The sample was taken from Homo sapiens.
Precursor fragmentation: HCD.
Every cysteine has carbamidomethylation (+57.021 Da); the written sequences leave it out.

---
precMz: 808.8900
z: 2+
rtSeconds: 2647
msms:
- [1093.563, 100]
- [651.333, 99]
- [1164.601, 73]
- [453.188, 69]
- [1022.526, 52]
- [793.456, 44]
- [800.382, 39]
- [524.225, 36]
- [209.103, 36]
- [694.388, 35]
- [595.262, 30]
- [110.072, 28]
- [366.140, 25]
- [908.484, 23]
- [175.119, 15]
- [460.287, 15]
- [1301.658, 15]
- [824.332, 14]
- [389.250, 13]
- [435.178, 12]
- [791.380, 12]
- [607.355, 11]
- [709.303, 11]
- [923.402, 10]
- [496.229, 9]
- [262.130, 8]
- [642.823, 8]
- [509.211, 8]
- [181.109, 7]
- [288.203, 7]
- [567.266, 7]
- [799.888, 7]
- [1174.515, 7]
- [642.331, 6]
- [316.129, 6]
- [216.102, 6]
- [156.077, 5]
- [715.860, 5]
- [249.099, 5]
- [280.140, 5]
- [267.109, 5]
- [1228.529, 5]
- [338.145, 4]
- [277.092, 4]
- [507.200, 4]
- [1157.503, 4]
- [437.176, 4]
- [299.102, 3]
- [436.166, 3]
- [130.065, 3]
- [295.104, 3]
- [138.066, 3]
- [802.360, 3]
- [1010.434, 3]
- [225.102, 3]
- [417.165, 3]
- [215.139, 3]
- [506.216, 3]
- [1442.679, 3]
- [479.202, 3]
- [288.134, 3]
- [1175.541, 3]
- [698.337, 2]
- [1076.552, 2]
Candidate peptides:
1) WEHAANDVSFATIR: 0.90
Chemical formula: C72H105N21O22 | Calculated monoisotopic mass: 1615.7743 Da | Matched intensity: 88% | Species: Homo sapiens | Order not shown by the fragments: none
Fragment annotation: imm H = 110.07 | y1+ = 175.12 | internal-HA-CO = 181.11 | internal-HA = 209.10 | internal-TI = 215.14 | internal-EH-H2O = 249.10 | internal-EH = 267.11 | internal-HAA = 280.14 | a2+ = 288.13 | y2+ = 288.20 | b2+ = 316.13 | internal-EHA = 338.15 | y3+ = 389.25 | b3-H2O+ = 435.18 | b3+ = 453.19 | y4+ = 460.29 | a4+ = 496.23 | b4-H2O+ = 506.22 | b4+ = 524.23 | a5+ = 567.27 | b5+ = 595.26 | y5+ = 607.36 | y12-H2O++ = 642.33 | y12-NH3++ = 642.82 | y12++ = 651.33 | y6+ = 694.39 | b6+ = 709.30 | y13++ = 715.86 | y7+ = 793.46 | precursor-H2O++ = 799.89 | precursor-NH3++ = 800.38 | b7+ = 824.33 | y8+ = 908.48 | b8+ = 923.40 | b9+ = 1010.43 | y9+ = 1022.53 | y10+ = 1093.56 | b10+ = 1157.50 | y11+ = 1164.60 | b11+ = 1228.53 | y12+ = 1301.66 | b13+ = 1442.68